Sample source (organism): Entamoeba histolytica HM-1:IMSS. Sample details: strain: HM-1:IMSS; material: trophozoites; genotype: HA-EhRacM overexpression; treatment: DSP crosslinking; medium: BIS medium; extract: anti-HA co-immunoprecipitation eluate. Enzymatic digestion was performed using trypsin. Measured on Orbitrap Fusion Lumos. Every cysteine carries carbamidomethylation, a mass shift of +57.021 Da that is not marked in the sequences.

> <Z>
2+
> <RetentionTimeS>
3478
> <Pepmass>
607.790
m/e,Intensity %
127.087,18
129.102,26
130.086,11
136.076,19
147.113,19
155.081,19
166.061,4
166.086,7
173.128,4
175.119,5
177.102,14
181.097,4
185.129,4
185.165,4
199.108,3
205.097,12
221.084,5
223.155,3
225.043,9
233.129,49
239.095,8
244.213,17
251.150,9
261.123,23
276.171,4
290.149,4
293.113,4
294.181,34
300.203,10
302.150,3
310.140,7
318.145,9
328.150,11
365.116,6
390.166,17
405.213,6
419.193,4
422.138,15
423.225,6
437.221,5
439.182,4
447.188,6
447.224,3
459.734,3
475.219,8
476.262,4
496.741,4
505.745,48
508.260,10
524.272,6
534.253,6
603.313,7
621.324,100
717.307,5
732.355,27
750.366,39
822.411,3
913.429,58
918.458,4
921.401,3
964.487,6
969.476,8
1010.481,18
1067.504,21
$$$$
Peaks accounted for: [(621.324, "y5"), (913.429, "y7"), (233.129, "int PY-CO"), (505.745, "y8^2"), (750.366, "y6"), (294.181, "y2"), (732.355, "y6-H2O"), (129.102, "y1-H2O"), (261.123, "int PY"), (1067.504, "y9"), (136.076, "imm Y"), (147.113, "y1"), (155.081, "int GP"), (1010.481, "y8"), (127.087, "int GP-CO"), (390.166, "int PYE"), (177.102, "a2"), (205.097, "b2"), (328.150, "int EPT"), (130.086, "y1-NH3"), (318.145, "int GPY"), (475.219, "int PTEF"), (310.140, "int EPT-H2O"), (603.313, "y5-H2O"), (447.188, "int GPYE"), (423.225, "y3"), (524.272, "y4"), (405.213, "y3-H2O"), (534.253, "y9^2"), (717.307, "int PYEPTE"), (293.113, "int YE"), (181.097, "int PT-H2O"), (496.741, "y8-H2O^2"), (276.171, "y2-H2O"), (199.108, "int PT"), (302.150, "b3"), (921.401, "b8")]
Assignment: FGPYEPTEFK
Estimated confidence: very high, 99%
Formula: C59H79N11O17; Theoretical neutral mass: 1213.5655 Da; Explained intensity: 80%